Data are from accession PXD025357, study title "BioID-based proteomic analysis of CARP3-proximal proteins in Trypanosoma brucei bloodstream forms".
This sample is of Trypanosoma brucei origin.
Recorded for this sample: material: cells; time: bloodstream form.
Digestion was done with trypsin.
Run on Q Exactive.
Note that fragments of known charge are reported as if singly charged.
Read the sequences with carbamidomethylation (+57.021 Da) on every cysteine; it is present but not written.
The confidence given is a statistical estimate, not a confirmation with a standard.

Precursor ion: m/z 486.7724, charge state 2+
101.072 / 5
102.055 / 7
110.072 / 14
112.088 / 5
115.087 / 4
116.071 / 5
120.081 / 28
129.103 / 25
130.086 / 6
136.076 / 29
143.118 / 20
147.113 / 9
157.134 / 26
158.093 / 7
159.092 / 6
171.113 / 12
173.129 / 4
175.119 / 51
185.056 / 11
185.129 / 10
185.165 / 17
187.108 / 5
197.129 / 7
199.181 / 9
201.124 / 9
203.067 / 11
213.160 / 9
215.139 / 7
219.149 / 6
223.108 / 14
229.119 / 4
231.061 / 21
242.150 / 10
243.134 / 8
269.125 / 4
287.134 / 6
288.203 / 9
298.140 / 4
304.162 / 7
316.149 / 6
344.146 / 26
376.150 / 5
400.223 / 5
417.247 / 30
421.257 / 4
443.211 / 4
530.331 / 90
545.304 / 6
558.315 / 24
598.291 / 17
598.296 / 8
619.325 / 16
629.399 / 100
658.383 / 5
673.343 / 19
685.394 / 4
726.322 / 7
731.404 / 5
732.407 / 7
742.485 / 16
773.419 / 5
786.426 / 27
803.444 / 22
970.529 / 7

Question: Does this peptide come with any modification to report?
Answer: The answer is no.

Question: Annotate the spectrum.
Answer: y1 +R = 175.119, y2 +E = 304.162, y3 +I = 417.247, y4 +L = 530.331, y5 +V = 629.399, y6 +I = 742.485, b2 +DD = 231.061, b3 +I = 344.146, b4 +V = 443.211, y1-NH3 = 158.093, y2-NH3 = 287.134, y3-NH3 = 400.223, a2 = 203.067, a3 = 316.149, internal IV-CO = 185.165, internal DI-CO = 201.124, internal IV = 213.160, internal IE-CO = 215.139, internal DI = 229.119, internal IE = 243.134, immonium E = 102.055, immonium R-NH3 = 112.088

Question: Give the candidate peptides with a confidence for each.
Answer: DDIVLIER (prob. 0.99)

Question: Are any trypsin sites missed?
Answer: Zero.

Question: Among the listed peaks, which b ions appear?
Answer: b2, b3 and b4.

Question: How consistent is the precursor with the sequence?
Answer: Using the theoretical m/z of 486.7717, one obtains an error of +1.5 ppm.